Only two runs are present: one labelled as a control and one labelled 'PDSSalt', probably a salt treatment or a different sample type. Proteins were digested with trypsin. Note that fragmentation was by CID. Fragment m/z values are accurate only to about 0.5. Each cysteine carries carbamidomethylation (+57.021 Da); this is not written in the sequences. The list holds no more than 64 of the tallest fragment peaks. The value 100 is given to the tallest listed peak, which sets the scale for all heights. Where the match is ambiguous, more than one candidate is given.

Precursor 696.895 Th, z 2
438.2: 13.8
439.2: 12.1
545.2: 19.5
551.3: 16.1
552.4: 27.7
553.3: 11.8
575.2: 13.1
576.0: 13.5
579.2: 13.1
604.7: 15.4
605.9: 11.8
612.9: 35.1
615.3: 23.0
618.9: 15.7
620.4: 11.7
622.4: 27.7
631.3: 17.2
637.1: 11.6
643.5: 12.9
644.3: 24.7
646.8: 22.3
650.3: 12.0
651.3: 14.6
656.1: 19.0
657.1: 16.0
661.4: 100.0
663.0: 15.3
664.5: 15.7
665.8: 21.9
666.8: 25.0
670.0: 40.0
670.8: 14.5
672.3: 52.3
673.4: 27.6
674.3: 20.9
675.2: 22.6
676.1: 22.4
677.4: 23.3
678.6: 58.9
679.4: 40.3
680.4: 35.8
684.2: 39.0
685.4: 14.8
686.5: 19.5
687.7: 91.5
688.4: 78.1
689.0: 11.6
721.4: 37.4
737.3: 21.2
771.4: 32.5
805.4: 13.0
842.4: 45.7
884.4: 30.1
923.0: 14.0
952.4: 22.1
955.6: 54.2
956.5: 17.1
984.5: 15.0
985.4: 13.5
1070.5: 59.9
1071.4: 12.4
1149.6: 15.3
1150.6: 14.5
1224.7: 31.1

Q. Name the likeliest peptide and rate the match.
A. APPTAIAVPAELSR
Probability correct: 99%

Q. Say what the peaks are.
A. 438.2 is b5; 551.3 is b6; 575.2 is y5; 612.9 is y12^2+; 622.4 is b7; 661.4 is y13^2+; 672.3 is y6; 673.4 is y6 iso1; 687.7 is prec-H2O^2+; 721.4 is b8; 771.4 is y7; 842.4 is y8; 955.6 is y9; 956.5 is y9 iso1; 1224.7 is y12

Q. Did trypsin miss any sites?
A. None present.

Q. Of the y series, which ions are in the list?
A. y5, y6, y7, y8, y9, y12 and y13.

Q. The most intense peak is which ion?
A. m/z 661.4 = y13^2+; the last 13 residues (PPTAIAVPAELSR), charge 2+.